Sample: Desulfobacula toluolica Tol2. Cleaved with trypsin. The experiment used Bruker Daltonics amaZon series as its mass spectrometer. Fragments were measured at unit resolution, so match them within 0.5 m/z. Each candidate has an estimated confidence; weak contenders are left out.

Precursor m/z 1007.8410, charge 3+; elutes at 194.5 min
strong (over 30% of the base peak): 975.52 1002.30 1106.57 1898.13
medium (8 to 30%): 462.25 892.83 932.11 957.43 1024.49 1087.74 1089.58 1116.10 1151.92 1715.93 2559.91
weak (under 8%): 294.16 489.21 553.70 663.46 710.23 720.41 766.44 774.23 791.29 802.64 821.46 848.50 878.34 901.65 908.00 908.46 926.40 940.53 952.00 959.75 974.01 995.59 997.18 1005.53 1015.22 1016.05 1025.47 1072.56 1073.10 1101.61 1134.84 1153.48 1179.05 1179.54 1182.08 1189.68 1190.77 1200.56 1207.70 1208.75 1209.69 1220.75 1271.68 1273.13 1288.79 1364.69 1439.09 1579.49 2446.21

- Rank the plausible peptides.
  * EVLTYGGAGFIVPVAGAISLMPGTGSNPAFK (high, 99%)

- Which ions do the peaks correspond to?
  1106.57 y11 | 975.52 y10 | 1898.13 b20-H2O | 1002.30 precursor-H2O^3 | 1024.49 b21^2 | 1715.93 b18 | 1116.10 y23^2 | 1087.74 y22^2 | 957.43 y20^2 or y10-H2O | 1089.58 y11-NH3 | 1151.92 y24^2 or b24^2 | 462.25 y4 | 892.83 b19-H2O^2 | 2446.21 b26 | 1288.79 y13-H2O | 908.46 y19^2 | 995.59 b10 | 791.29 b8 | 1207.70 b12 | 294.16 y2 | 1015.22 b21-H2O^2 | 1364.69 b29^2 | 553.70 y11^2 | 848.50 b9 | 821.46 y8

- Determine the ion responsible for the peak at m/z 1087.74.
  m/z 1087.74 is y22^2: the last 22 residues (FIVPVAGAISLMPGTGSNPAFK), charge 2+.

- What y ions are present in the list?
  y2, y4, y8, y10, y11, y19, y22 and y23.